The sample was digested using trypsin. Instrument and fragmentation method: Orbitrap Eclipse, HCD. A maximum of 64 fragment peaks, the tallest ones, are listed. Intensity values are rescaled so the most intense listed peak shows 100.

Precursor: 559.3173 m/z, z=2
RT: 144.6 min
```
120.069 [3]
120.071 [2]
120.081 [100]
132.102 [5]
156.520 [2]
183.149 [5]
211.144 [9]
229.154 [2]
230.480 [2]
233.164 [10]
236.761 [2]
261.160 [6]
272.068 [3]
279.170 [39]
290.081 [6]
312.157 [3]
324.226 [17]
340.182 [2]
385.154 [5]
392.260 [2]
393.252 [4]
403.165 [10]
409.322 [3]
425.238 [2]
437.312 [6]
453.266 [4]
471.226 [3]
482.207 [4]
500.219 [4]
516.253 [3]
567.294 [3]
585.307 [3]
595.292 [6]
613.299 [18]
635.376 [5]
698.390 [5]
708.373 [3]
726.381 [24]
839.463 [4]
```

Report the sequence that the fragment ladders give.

The uncharged mass of the precursor at m/z 559.3173 (2+) is 1116.620 Da.

The y series goes from the C-terminus, and its starting value is water plus a proton (19.018):
y1 132.102: +113.084 = L/I
y2 279.170: +147.068 = F
y3 392.260: +113.090 = L/I
From the final y ion to the full peptide (MH+): 725.37 = an open gap

Reading the b ions from the N-terminus, with a proton (1.007) as the start:
b2 290.081: +289.074 = a gap that may be C(+57.02) + E (this step gives no order)
b3 403.165: +113.084 = L/I
b4 500.219: +97.054 = P
b5 613.299: +113.080 = L/I
b6 726.381: +113.082 = L/I
b7 839.463: +113.082 = L/I
From the last b ion to the whole peptide (MH+, less water): 260.15 = a gap that may be F + L/I (this step gives no order)

Combined: (289.074 Da)LPLLLFL. These steps give only the mass of each gap. Each L may be isoleucine.

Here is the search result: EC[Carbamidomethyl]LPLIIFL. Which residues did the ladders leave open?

- EC[Carbamidomethyl]: calculated 289.073, observed 289.074
Whole peptide: calculated 1116.625 Da, measured 1116.620.

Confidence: 0.99
Ion assignments: [(120.081, "imm F"), (132.102, "y1"), (183.149, "int LP-CO"), (211.144, "int LP"), (261.160, "y2-H2O"), (272.068, "b2-H2O"), (279.170, "y2"), (290.081, "b2"), (324.226, "int LPL"), (385.154, "b3-H2O"), (392.260, "y3"), (403.165, "b3"), (437.312, "int LPLI"), (482.207, "b4-H2O"), (500.219, "b4"), (585.307, "a5"), (595.292, "b5-H2O"), (613.299, "b5"), (698.390, "a6"), (708.373, "b6-H2O"), (726.381, "b6"), (839.463, "b7")]